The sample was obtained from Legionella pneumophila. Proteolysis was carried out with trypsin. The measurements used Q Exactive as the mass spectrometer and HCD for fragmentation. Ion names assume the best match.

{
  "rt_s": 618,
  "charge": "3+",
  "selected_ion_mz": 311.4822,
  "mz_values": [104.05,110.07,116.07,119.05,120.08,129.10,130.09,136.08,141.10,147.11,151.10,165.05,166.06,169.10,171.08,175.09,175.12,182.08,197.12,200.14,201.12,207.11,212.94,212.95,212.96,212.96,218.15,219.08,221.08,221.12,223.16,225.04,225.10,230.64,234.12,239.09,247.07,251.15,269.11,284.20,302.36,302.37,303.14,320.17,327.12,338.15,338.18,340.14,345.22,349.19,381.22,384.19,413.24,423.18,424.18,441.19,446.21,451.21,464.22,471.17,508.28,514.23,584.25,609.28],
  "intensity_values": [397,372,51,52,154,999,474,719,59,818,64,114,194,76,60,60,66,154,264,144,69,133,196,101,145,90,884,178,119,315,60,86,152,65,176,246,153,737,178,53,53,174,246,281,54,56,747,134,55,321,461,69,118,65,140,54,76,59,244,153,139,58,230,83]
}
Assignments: 147.11 y(1) +K, 218.15 y(2) +A, 349.19 y(3) +M, 464.22 y(4) +D, 251.15 b(2) +IH, 338.18 b(3) +S, 584.25 b(5) +MD, 129.10 y(1)-H2O, 130.09 y(1)-NH3, 200.14 y(2)-H2O, 201.12 y(2)-NH3, 446.21 y(4)-H2O, 320.17 b(3)-H2O, 451.21 b(4)-H2O, 223.16 a(2), 219.08 internal SM, 225.10 internal HS, 247.07 internal MD, 471.17 internal HSMD, 104.05 Imm-M, 110.07 Imm-H
First choice: IHSMDMAK [confident, 99%]
Modifications: none | Elemental formula: C38H65N11O12S2 | Monoisotopic mass: 931.4256 Da | Precursor error: -0.8 ppm | Intensity explained: 56% | Neutral mass: 931.425 Da | Order not shown by the fragments: I1-H2